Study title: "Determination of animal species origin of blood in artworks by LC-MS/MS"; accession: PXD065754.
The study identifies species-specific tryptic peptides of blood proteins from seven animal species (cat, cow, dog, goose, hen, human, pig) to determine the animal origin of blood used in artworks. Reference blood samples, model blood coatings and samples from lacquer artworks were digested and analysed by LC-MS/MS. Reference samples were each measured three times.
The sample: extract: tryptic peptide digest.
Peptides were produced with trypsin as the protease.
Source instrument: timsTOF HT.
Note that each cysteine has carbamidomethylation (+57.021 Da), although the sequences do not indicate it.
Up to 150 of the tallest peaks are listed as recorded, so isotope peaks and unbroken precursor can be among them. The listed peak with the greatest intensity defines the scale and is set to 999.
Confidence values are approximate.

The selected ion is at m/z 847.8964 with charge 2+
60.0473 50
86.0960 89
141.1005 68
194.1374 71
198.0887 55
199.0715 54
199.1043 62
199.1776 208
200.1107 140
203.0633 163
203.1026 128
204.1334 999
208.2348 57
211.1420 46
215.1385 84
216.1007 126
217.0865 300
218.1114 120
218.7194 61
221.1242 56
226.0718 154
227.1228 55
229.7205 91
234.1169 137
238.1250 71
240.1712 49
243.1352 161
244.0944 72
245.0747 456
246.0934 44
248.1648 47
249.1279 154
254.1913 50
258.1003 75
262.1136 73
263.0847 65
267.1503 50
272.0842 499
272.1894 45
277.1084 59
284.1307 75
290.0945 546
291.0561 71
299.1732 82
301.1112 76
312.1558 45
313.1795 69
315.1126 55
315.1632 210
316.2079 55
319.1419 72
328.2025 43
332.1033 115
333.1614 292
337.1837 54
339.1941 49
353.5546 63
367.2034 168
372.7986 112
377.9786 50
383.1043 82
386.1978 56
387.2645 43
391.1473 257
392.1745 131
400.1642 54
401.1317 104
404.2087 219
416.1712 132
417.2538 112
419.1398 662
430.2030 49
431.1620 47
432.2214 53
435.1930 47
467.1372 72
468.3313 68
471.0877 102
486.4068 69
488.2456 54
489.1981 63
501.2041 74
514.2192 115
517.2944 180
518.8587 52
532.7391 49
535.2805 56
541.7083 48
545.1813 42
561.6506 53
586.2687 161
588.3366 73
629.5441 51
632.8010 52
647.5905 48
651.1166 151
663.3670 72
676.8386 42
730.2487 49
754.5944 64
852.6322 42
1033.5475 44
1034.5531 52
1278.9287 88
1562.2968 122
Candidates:
* SSDEIENGFQALAEGK - high, 90%
Formula: C71H111N19O29; Matched intensity: 32%; Protein: Spectrin alpha, erythrocytic 1 (SPTA1, A0ABI7X200); Organism: Felis catus
Identified fragments: 86.10 Imm-L/I, 204.13 y2, 272.08 b3-H2O, 290.09 b3, 301.11 int. ENG, 315.16 y3-H2O, 386.20 y4-H2O, 401.13 b4-H2O, 404.21 y4, 419.14 b4, 514.22 b5-H2O, 517.29 y5, 588.34 y6